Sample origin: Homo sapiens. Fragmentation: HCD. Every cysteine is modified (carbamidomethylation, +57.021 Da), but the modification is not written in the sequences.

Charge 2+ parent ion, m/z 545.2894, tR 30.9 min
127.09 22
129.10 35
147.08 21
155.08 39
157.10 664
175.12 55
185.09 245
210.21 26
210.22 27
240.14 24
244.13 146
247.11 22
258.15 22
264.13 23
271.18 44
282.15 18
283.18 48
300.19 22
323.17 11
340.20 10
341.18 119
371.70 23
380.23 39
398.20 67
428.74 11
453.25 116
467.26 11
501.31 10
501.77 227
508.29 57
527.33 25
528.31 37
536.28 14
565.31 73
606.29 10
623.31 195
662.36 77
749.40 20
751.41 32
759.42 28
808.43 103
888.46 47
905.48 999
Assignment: SPPGKPQGPPQ, probability 99%
Modified residues: none
Error: +2.6 ppm
Matched intensity: 87%
Measured neutral mass: 1088.564 Da
Order not fixed by the main ion series: P6-Q7
Peak annotations: int. PG-CO at 127.09; y1 at 147.08; int. PG at 155.08; a2 at 157.10; b2 at 185.09; y2 at 244.13; b3-H2O at 264.13; b3 at 282.15; int. PGK at 283.18; y3-H2O at 323.17; y3 at 341.18; int. PPGK at 380.23; y4 at 398.20; y9²⁺ at 453.25; b5 at 467.26; y10²⁺ at 501.77; int. PGKPQ at 508.29; precursor-H2O²⁺ at 536.28; int. PGKPQG at 565.31; y6-NH3 at 606.29; y6 at 623.31; b8 at 749.40; y7 at 751.41; y8 at 808.43; y9-NH3 at 888.46; y9 at 905.48